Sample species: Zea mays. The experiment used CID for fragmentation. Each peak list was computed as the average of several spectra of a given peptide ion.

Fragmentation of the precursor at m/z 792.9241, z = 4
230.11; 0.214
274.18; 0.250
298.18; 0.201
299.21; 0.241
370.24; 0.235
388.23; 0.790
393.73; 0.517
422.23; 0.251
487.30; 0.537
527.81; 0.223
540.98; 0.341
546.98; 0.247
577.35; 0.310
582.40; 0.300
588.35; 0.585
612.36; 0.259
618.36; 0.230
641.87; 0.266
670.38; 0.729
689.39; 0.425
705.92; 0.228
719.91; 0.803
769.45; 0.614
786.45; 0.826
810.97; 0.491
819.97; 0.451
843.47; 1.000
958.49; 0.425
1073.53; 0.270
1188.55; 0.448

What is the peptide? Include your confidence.
- KAVAVLKGASEVEGVVTLTQDDDGPTTVNVR (very high)

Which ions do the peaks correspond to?
int. TQ (230.11) | y2 (274.18) | b3 (299.21) | b4 (370.24) | y3 (388.23) | y7^2 (393.73) | y8^2 (422.23) | y4 (487.30) | b11^2 (527.81) | b17^3 (546.98) | b12^2 (577.35) | b6 (582.40) | y5 (588.35) | b19^3 (618.36) | b13^2 (641.87) | b14^2 (670.38) | y6 (689.39) | b15^2 (719.91) | b16^2 (769.45) | y7 (786.45) | b17-H2O^2 (810.97) | b17^2 (819.97) | y8 (843.47) | y9 (958.49) | y10 (1073.53) | y11 (1188.55)

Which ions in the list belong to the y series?
y2, y3, y4, y5, y6, y7, y8, y9, y10 and y11.

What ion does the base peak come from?
The annotation at m/z 843.47 is y8, which stands for the last 8 residues (GPTTVNVR), charge 1+.

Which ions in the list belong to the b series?
b3, b4, b6, b11, b12, b13, b14, b15, b16, b17 and b19.